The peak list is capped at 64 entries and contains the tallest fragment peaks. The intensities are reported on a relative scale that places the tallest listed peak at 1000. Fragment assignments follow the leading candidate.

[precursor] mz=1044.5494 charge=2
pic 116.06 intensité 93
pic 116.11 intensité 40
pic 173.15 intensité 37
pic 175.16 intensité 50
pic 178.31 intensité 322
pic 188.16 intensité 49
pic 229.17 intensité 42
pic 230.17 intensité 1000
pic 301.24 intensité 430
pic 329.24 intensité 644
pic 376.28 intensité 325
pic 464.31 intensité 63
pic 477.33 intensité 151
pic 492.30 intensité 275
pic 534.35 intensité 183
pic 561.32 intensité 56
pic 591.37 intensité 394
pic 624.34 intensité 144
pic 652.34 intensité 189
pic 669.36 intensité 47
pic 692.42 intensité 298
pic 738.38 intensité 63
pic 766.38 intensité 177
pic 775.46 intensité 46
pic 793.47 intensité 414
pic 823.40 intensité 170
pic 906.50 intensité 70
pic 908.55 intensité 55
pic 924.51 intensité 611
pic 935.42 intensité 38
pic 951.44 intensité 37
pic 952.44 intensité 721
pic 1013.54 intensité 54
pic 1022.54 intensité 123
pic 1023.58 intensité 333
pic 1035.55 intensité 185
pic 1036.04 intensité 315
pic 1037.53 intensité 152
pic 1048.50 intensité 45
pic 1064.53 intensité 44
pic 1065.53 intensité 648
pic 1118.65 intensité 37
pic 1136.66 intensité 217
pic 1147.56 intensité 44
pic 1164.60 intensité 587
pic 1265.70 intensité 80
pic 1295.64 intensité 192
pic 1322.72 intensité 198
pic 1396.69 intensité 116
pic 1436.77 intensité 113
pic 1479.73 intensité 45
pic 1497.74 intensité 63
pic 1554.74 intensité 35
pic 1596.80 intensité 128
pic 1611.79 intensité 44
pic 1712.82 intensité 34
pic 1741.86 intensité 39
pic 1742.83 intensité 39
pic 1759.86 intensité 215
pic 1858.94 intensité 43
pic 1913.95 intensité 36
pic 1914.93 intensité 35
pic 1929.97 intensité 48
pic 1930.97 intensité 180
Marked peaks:
376.28: y1 +K[+229.1629]
477.33: y2 +T
534.35: y3 +G
591.37: y4 +G
692.42: y5 +T
793.47: y6 +T
924.51: y7 +M
1023.58: y8 +V
1136.66: y9 +L
1265.70: y10 +E
1322.72: y11 +G
1436.77: y12 +N
1596.80: y13 +C[+57.0215]
1759.86: y14 +Y
329.24: b1 +[+229.1629]-V
492.30: b2 +Y
652.34: b3 +C[+57.0215]
766.38: b4 +N
823.40: b5 +G
952.44: b6 +E
1065.53: b7 +L
1164.60: b8 +V
1295.64: b9 +M
1396.69: b10 +T
1497.74: b11 +T
1611.79: b13 +GG
1712.82: b14 +T
775.46: y6-H2O
906.50: y7-H2O
1118.65: y9-H2O
1741.86: y14-H2O
1742.83: y14-NH3
935.42: b6-NH3
1048.50: b7-NH3
1147.56: b8-NH3
1479.73: b11-H2O
301.24: a1
464.31: a2
624.34: a3
738.38: a4
1037.53: a7
1035.55: parent-H2O++
1036.04: parent-NH3++
230.17: cleaved tag
Peptide call: [+229.1629]-VYC[+57.0215]NGELVMTTGGTK[+229.1629] - very strong
Mods: a TMT 6/10/11-plex tag on the N-terminus, carbamidomethylation on C3 and a TMT 6/10/11-plex tag on K15
Formula: C84[13C]8H152N20[15N]2O28S2
Calculated monoisotopic mass: 2087.0797 Da
Backbone bonds with an ion: 14 of 14
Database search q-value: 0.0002
Order not shown by the fragments: none

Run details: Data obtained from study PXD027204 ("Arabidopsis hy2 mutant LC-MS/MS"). Biological source: Arabidopsis thaliana. Protease for the digest: trypsin. Acquisition details: instrument Orbitrap Fusion Lumos, fragmentation HCD.